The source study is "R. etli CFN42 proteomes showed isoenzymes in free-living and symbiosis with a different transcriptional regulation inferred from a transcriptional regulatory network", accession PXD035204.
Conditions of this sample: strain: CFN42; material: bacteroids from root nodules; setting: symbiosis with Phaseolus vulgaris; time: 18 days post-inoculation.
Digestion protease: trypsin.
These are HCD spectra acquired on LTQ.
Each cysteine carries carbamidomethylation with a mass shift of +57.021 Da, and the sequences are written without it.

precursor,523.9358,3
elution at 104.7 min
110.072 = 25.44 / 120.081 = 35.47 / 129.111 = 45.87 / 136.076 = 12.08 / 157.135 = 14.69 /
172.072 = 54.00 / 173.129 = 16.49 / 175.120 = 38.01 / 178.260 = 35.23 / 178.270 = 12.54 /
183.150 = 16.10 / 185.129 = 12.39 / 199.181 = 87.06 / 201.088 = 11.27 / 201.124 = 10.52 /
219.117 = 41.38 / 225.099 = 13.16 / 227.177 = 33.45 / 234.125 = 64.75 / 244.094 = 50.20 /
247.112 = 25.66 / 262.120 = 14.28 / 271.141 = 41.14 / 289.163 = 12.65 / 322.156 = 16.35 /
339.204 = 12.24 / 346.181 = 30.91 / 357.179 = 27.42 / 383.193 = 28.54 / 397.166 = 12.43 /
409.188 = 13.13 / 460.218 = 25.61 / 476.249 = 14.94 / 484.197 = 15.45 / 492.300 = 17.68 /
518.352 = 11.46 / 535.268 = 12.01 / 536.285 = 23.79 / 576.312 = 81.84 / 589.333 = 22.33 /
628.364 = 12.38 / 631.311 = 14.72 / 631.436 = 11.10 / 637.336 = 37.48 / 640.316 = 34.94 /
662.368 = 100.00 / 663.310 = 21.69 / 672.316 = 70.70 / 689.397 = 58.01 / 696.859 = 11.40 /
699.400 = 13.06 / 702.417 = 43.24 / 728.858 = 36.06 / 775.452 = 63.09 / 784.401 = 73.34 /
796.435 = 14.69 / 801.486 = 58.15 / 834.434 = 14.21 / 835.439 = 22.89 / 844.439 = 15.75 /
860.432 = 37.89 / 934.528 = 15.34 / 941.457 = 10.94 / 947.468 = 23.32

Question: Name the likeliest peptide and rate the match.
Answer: ILAGMHSPLDVM[Oxidation]GGR
Assignment confidence: secure, 99%

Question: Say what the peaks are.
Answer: imm. H = 110.072, y1 = 175.120, a2 = 199.181, b2 = 227.177, y3 = 289.163, internal-AGMH = 397.166, y5 = 535.268, y13-CH4SO++ = 640.316, y13-H2O++ = 663.310, y13++ = 672.316, y14-CH4SO++ = 696.859, y14++ = 728.858, y8-CH4SO = 796.435, y8 = 860.432, y9 = 947.468

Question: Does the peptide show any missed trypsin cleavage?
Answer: No site was missed.

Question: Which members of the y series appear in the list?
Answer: y1, y3, y5, y8, y9, y13 and y14.